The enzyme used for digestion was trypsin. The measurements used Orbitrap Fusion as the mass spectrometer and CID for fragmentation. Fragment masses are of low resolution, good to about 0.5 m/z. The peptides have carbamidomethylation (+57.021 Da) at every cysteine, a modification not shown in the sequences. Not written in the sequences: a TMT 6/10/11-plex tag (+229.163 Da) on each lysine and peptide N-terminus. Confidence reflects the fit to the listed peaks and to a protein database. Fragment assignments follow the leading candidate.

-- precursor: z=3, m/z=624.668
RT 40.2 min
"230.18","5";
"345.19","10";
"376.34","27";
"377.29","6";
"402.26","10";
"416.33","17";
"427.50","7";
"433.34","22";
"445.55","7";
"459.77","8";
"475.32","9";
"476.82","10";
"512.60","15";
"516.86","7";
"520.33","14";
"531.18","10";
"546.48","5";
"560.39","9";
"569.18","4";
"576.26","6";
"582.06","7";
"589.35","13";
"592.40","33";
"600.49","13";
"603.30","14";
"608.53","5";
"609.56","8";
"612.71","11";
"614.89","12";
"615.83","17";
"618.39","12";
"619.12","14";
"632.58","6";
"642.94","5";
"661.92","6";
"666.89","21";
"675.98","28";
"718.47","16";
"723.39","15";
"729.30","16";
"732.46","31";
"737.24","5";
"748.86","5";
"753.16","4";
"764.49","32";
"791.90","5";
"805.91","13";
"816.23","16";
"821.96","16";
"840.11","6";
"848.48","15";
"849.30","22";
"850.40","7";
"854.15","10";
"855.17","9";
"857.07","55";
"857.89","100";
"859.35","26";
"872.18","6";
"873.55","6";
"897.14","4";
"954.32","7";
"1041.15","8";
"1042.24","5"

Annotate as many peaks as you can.
b(1) 345.19
b(3) 2+ 416.33
b(4) 2+ 459.77
b(6) 2+ 516.86
b(7) 2+ 560.39
y(5)-NH3 592.40
y(5) 609.56
b(9) 2+ 632.58
b(10)-H2O 2+ 666.89
b(10) 2+ 675.98
b(11)-H2O 2+ 723.39
b(11) 2+ 732.46
y(13) 2+ 764.49
b(12) 2+ 805.91
b(13) 2+ 849.30
y(10) 954.32

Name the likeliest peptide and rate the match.
DKESGGSGSSLFSR, 99%

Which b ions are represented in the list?
b1, b3, b4, b6, b7, b9, b10, b11, b12 and b13.